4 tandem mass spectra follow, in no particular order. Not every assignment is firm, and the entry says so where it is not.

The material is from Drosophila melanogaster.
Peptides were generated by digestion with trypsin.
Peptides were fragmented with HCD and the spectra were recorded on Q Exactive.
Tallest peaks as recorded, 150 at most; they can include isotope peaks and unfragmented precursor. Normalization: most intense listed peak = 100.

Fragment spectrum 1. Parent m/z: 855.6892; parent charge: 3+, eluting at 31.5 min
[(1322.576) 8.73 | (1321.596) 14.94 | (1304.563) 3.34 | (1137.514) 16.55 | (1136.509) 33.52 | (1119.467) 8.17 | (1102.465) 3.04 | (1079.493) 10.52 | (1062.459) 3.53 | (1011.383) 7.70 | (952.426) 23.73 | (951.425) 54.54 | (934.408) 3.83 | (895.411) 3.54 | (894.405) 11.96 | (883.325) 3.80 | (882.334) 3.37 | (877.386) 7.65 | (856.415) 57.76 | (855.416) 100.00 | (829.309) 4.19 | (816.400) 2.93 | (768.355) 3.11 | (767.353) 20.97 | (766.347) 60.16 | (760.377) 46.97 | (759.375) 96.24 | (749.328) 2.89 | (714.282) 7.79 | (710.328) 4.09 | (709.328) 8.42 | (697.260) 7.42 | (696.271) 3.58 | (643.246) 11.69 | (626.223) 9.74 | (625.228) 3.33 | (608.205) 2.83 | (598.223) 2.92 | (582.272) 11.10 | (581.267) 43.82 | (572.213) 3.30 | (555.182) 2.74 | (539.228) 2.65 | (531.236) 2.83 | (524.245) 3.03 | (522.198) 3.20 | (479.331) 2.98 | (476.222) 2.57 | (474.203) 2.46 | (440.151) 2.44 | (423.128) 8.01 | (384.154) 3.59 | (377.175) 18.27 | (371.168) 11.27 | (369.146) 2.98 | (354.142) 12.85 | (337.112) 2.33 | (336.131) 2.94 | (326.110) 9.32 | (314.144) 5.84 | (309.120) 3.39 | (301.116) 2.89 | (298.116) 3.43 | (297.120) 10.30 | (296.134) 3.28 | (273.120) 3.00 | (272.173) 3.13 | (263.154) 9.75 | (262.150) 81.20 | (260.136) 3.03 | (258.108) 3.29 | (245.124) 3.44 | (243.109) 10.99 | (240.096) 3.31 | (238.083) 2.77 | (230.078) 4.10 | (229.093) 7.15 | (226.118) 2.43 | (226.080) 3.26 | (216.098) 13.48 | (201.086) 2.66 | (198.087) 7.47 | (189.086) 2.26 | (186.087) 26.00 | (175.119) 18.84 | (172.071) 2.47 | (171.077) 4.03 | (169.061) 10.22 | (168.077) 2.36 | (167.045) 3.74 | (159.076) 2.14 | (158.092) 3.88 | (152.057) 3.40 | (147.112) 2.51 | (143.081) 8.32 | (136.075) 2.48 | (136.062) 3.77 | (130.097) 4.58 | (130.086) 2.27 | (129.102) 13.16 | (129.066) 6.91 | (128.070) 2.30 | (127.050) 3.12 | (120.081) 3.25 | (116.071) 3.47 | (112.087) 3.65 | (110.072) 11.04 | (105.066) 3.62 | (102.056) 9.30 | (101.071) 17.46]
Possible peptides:
* GGGGN(+0.98)NNAADAESQGQGQGQGQGFDSR | 0.45
* GGGGNNN(+0.98)AADAESQGQGQGQGQGFDSR | 0.25
* GGGGNN(+0.98)NAADAESQGQGQGQGQGFDSR | 0.25
Too few site-determining ions to place the modification firmly.
Interpreted peaks under the best match:
* 101.07 = Imm-Q
* 102.06 = Imm-E
* 112.09 = Imm-R-NH3
* 120.08 = Imm-F
* 143.08 = internal AA
* 158.09 = y1-NH3
* 172.07 = b3
* 175.12 = y1
* 186.09 = internal NA
* 198.09 = internal SQ-H2O
* 201.09 = internal AE
* 216.10 = internal SQ
* 229.09 = b4
* 230.08 = internal N(+0.98)N
* 243.11 = internal GQG
* 245.12 = y2-NH3
* 258.11 = internal AAD
* 262.15 = y2
* 263.15 = y2 M+1
* 273.12 = internal SQG
* 314.14 = internal QGQ
* 326.11 = b5-H2O
* 371.17 = internal NNAA
* 377.18 = y3
* 440.15 = b6-H2O
* 476.22 = y9(2+)
* 524.25 = y4
* 531.24 = y10-H2O(2+)
* 555.18 = b7-NH3
* 572.21 = b7
* 581.27 = y5
* 582.27 = y5 M+1
* 625.23 = b8-H2O
* 626.22 = b8-NH3
* 643.25 = b8
* 696.27 = b9-H2O
* 697.26 = b9-NH3
* 709.33 = y6
* 710.33 = y6 M+1
* 714.28 = b9
* 749.33 = y7-NH3
* 766.35 = y7
* 767.35 = y7 M+1
* 768.36 = y7 M+2
* 829.31 = b10
* 877.39 = y8-NH3
* 882.33 = b11-H2O
* 883.33 = b11-NH3
* 894.41 = y8
* 895.41 = y8 M+1
* 934.41 = y9-NH3
* 951.43 = y9
* 952.43 = y9 M+1
* 1011.38 = b12-H2O
* 1062.46 = y10-NH3
* 1079.49 = y10
* 1102.47 = y22-H2O(2+)
* 1119.47 = y11-NH3
* 1136.51 = y11
* 1137.51 = y11 M+1
* 1304.56 = y13-NH3
* 1321.60 = y13

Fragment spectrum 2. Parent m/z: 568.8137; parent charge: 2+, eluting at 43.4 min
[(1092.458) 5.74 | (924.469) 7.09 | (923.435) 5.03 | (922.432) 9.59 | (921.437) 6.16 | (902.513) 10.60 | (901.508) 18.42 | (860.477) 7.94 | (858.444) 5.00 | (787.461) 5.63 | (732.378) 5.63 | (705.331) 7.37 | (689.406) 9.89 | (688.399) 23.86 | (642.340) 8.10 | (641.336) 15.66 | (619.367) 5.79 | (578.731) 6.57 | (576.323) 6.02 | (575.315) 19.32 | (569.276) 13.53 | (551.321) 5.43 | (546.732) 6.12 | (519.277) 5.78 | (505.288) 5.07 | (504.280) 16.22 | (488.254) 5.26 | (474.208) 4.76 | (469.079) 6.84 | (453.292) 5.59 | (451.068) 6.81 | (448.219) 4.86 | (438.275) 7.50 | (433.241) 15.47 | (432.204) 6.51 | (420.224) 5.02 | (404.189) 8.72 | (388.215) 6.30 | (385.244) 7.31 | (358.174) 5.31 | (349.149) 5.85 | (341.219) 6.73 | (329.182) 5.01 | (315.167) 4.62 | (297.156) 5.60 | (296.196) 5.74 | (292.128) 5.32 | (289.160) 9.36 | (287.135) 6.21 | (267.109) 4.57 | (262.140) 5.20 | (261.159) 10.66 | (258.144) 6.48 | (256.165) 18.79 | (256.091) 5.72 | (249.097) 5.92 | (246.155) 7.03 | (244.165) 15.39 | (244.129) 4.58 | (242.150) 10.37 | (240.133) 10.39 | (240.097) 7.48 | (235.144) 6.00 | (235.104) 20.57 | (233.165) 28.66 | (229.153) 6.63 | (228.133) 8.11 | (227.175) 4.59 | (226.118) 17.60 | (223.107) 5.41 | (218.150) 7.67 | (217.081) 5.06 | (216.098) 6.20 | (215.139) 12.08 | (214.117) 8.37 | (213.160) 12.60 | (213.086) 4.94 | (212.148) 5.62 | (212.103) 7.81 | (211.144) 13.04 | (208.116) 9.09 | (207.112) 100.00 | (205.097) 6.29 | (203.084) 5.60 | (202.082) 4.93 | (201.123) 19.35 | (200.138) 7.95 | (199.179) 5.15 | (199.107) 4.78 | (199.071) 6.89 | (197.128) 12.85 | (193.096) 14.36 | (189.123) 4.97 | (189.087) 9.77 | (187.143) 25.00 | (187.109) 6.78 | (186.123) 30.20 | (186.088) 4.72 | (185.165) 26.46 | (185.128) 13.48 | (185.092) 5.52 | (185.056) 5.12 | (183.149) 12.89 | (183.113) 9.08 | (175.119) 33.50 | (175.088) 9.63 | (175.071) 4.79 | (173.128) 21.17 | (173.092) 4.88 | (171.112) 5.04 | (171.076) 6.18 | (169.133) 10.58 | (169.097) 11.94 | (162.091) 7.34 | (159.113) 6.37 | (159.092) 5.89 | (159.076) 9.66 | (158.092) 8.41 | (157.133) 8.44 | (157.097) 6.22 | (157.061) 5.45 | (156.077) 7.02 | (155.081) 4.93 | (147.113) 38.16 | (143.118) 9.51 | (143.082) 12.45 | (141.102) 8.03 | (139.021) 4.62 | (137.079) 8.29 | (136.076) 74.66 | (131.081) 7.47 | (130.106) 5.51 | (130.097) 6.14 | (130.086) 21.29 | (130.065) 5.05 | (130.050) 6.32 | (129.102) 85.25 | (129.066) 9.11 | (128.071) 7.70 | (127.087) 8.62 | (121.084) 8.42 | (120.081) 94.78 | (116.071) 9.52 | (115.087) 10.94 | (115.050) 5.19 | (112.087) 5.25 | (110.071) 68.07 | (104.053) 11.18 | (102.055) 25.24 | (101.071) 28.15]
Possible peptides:
* SFGGVLAASQAK via the M+1 peak | 0.90
Interpreted peaks:
* 101.07 = Imm-Q
* 120.08 = Imm-F
* 121.08 = Imm-F M+1
* 129.10 = y1-H2O
* 130.09 = y1-NH3
* 147.11 = y1
* 200.14 = y2-H2O
* 201.12 = y2-NH3
* 207.11 = a2
* 208.12 = a2 M+1
* 214.12 = internal GGV
* 218.15 = y2
* 235.10 = b2
* 256.17 = internal LAA
* 287.14 = internal ASQ
* 292.13 = b3
* 329.18 = y3-NH3
* 341.22 = internal GVLA
* 349.15 = b4
* 358.17 = internal AASQ
* 420.22 = a5
* 433.24 = y4
* 448.22 = b5
* 504.28 = y5
* 505.29 = y5 M+1
* 575.32 = y6
* 576.32 = y6 M+1
* 688.40 = y7
* 689.41 = y7 M+1
* 787.46 = y8
* 901.51 = y10
* 902.51 = y10 M+1

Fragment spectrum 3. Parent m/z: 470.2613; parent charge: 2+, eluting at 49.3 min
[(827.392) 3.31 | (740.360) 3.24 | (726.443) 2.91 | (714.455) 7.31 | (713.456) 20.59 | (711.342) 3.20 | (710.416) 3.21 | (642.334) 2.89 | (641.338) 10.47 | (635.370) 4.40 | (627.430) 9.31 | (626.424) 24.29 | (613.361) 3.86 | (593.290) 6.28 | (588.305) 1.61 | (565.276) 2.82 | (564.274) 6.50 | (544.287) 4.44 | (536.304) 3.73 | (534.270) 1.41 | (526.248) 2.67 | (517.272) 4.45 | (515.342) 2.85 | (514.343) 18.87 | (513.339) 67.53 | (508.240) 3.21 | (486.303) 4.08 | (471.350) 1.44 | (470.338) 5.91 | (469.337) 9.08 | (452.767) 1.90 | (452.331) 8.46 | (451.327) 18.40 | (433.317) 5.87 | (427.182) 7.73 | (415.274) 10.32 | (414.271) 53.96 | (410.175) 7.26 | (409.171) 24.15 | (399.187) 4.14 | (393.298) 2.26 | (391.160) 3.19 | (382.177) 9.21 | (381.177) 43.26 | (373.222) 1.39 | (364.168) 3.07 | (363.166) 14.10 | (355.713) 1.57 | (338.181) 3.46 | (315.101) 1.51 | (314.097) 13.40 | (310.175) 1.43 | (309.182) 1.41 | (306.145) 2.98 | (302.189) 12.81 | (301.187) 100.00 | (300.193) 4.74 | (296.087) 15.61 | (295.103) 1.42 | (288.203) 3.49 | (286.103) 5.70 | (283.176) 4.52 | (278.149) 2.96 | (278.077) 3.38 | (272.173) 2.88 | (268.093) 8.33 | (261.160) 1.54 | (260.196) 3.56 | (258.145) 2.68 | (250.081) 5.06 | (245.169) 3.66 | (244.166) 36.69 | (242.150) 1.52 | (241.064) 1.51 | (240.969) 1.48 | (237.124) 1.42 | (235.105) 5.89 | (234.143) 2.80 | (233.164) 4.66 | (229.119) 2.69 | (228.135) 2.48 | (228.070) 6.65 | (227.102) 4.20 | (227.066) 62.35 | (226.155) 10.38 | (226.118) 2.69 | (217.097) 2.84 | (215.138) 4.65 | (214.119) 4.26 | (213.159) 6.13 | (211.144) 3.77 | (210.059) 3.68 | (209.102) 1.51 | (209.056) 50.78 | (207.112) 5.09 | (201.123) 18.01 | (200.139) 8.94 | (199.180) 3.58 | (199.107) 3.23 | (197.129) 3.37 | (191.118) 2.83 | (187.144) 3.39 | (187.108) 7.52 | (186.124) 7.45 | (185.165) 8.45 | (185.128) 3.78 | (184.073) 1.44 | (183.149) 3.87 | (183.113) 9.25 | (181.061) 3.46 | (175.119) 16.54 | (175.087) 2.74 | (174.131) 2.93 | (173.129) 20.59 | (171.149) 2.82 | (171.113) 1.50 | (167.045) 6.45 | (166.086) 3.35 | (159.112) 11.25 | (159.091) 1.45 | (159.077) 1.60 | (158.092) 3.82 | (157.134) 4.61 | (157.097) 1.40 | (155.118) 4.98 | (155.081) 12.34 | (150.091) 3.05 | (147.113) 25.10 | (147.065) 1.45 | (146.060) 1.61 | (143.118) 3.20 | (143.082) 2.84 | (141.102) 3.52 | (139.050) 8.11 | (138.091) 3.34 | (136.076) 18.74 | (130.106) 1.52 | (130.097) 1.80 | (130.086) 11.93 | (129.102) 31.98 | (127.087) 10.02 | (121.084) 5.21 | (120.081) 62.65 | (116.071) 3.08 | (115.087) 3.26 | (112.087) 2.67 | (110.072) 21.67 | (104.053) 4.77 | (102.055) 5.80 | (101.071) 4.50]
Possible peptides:
* EN(-17.03)SIVIGPK | 0.75
Interpreted peaks:
* 102.06 = a1
* 127.09 = internal GP-CO
* 129.10 = y1-H2O
* 130.09 = y1-NH3
* 130.11 = y1-H2O M+1
* 143.12 = internal IG-CO
* 147.11 = y1
* 155.08 = internal GP
* 171.11 = internal IG
* 173.13 = internal SI-CO
* 174.13 = internal SI-CO M+1
* 183.11 = internal SI-H2O
* 185.17 = internal IV-CO
* 201.12 = internal SI
* 209.06 = b2-H2O
* 210.06 = b2-H2O M+1
* 213.16 = internal IV
* 226.16 = y2-H2O
* 227.07 = b2
* 228.07 = b2 M+1
* 244.17 = y2
* 245.17 = y2 M+1
* 283.18 = y3-H2O
* 286.10 = a3
* 296.09 = b3-H2O
* 300.19 = internal SIV
* 301.19 = y3
* 302.19 = y3 M+1
* 314.10 = b3
* 315.10 = b3 M+1
* 399.19 = a4
* 409.17 = b4-H2O
* 410.18 = b4-H2O M+1
* 414.27 = y4
* 415.27 = y4 M+1
* 427.18 = b4
* 508.24 = b5-H2O
* 513.34 = y5
* 514.34 = y5 M+1
* 515.34 = y5 M+2
* 526.25 = b5
* 626.42 = y6
* 627.43 = y6 M+1
* 713.46 = y7
* 714.46 = y7 M+1

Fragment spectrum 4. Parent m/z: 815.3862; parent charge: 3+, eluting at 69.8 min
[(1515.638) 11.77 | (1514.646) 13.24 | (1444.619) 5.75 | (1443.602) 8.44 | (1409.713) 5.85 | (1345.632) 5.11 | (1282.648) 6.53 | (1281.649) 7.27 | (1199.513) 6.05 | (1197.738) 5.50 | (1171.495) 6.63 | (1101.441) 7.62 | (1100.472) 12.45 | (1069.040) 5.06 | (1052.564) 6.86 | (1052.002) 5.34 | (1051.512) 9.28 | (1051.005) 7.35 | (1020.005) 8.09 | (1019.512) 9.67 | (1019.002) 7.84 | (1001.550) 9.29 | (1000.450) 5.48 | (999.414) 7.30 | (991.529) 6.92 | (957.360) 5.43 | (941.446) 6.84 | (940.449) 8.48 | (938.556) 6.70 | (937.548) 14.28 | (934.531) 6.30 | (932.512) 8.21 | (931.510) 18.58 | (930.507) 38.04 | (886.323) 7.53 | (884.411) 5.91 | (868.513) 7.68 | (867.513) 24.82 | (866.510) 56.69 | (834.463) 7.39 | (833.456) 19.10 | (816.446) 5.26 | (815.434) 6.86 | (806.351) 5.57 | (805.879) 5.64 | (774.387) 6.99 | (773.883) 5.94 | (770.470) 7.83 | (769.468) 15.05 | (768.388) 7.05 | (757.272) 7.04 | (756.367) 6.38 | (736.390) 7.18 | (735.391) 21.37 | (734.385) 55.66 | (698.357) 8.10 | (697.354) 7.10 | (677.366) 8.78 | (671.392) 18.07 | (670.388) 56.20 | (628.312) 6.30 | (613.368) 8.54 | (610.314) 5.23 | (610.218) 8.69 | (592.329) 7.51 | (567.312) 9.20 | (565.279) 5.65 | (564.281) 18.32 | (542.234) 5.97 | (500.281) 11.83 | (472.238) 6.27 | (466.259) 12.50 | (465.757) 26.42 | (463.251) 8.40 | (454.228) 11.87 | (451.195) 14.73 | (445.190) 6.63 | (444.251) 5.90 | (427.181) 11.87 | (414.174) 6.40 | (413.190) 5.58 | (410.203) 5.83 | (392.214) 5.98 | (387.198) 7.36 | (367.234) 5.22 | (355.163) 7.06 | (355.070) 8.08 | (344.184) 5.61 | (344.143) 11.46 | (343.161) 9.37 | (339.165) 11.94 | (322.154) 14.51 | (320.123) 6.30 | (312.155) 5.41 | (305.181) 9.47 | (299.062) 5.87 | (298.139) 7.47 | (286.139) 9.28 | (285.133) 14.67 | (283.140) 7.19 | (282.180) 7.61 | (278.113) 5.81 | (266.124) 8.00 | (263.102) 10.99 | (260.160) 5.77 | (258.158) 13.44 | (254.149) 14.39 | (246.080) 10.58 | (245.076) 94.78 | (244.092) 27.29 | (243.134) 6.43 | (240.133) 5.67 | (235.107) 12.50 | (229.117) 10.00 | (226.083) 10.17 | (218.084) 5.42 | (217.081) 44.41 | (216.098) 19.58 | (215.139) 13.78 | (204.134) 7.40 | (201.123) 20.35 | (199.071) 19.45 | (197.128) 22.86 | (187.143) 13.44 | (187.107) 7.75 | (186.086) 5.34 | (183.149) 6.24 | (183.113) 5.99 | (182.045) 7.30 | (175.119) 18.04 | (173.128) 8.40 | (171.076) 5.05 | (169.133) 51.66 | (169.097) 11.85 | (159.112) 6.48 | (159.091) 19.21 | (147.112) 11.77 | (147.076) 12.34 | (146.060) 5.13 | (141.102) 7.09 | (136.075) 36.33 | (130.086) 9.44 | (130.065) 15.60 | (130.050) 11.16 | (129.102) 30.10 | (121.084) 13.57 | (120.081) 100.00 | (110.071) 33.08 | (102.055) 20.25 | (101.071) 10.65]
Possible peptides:
* N(+0.98)EVTLEFHQNDDAPVGLLEM(+15.99)R | 0.95
Interpreted peaks:
* 101.07 = Imm-Q
* 102.06 = Imm-E
* 110.07 = Imm-H
* 120.08 = Imm-F
* 121.08 = Imm-F M+1
* 175.12 = y1
* 217.08 = a2
* 218.08 = a2 M+1
* 245.08 = b2
* 246.08 = b2 M+1
* 254.15 = internal PVG
* 258.16 = y2-CH4SO
* 322.15 = y2
* 344.14 = b3
* 344.18 = internal TLE
* 367.23 = internal PVGL
* 387.20 = y3-CH4SO
* 413.19 = internal FHQ
* 414.17 = internal EFH
* 427.18 = b4-H2O
* 445.19 = b4
* 451.20 = y3
* 465.76 = y8(2+)
* 466.26 = y8(2+) M+1
* 500.28 = y4-CH4SO
* 542.23 = internal EFHQ
* 564.28 = y4
* 565.28 = y4 M+1
* 613.37 = y5-CH4SO
* 670.39 = y6-CH4SO
* 671.39 = y6-CH4SO M+1
* 677.37 = y5
* 734.39 = y6
* 735.39 = y6 M+1
* 736.39 = y6 M+2
* 773.88 = y14-CH4SO(2+)
* 774.39 = y14-CH4SO(2+) M+1
* 805.88 = y14(2+)
* 806.35 = b14(2+)
* 833.46 = y7
* 834.46 = y7 M+1
* 866.51 = y8-CH4SO
* 867.51 = y8-CH4SO M+1
* 868.51 = y8-CH4SO M+2
* 930.51 = y8
* 931.51 = y8 M+1
* 932.51 = y8 M+2
* 937.55 = y9-CH4SO
* 938.56 = y9-CH4SO M+1
* 1001.55 = y9
* 1019.00 = y18-CH4SO(2+)
* 1019.51 = y18-CH4SO(2+) M+1
* 1020.01 = y18-CH4SO(2+) M+2
* 1051.01 = y18(2+)
* 1051.51 = y18(2+) M+1
* 1281.65 = y12-CH4SO
* 1282.65 = y12-CH4SO M+1
* 1345.63 = y12
* 1443.60 = b12
* 1514.65 = b13
* 1515.64 = b13 M+1